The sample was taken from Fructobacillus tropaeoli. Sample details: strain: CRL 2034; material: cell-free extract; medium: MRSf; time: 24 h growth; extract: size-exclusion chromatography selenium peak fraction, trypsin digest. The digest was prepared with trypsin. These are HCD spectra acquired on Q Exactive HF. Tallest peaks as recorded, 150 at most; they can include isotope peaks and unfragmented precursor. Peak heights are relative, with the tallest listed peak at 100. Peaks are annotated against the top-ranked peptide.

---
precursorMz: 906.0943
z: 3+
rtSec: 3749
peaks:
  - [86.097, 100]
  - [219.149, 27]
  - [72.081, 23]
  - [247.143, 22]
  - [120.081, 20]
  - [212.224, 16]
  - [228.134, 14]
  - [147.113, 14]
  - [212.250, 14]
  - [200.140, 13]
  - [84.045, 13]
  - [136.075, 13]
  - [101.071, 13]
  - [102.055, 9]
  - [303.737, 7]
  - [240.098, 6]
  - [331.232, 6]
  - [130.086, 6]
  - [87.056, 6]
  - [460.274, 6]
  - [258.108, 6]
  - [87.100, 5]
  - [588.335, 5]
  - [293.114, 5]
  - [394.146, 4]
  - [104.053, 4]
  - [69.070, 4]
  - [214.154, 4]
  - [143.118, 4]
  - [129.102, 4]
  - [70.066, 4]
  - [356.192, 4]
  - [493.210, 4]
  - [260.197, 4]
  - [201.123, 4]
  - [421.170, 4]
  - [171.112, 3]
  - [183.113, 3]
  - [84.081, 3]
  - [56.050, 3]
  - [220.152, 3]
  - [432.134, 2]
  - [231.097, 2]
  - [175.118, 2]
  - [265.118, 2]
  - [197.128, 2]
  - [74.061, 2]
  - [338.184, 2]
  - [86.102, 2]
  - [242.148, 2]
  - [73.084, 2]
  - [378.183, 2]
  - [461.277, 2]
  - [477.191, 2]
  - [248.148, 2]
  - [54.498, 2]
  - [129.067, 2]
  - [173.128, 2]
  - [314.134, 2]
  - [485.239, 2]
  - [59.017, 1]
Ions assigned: 147.113 = y_1 +K, 74.061 = y_1++, 260.197 = y_2 +L, 331.232 = y_3 +A, 460.274 = y_4 +E, 588.335 = y_5 +Q, 247.143 = b_2 +VF, 378.183 = b_3 +M, 493.210 = b_4 +D, 129.102 = y_1-H2O, 130.086 = y_1-NH3, 219.149 = a_2, 173.128 = internal IS-CO, 183.113 = internal IS-H2O, 200.140 = internal IN-CO, 201.123 = internal IS, 214.154 = internal QI-CO, 228.134 = internal IN, 231.097 = internal TE, 240.098 = internal EQ-H2O, 242.148 = internal QI, 258.108 = internal EQ, 265.118 = internal TY, 293.114 = internal YE, 356.192 = internal QIN, 421.170 = internal YEQ, 432.134 = internal SDDN, 72.081 = V immonium, 84.045 = E-H2O immonium, 84.081 = K-NH3 immonium, 86.097 = L/I immonium, 87.056 = N immonium, 101.071 = Q immonium, 102.055 = E immonium, 104.053 = M immonium, 120.081 = F immonium, 136.075 = Y immonium, 73.084 = V immonium isotope, 87.100 = L/I immonium isotope, 220.152 = a_2 isotope, 248.148 = b_2 isotope, 461.277 = y_4 isotope
Peptide call: VFMDTETYEQINISDDNLQEALK, probability 90%
Molecular formula: C117H182N28O44S
Theoretical neutral mass: 2715.2585 Da
Precursor mass error: +0.9 ppm
Cleavages seen: 8 of 22
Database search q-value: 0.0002
Protein's organism: Fructobacillus tropaeoli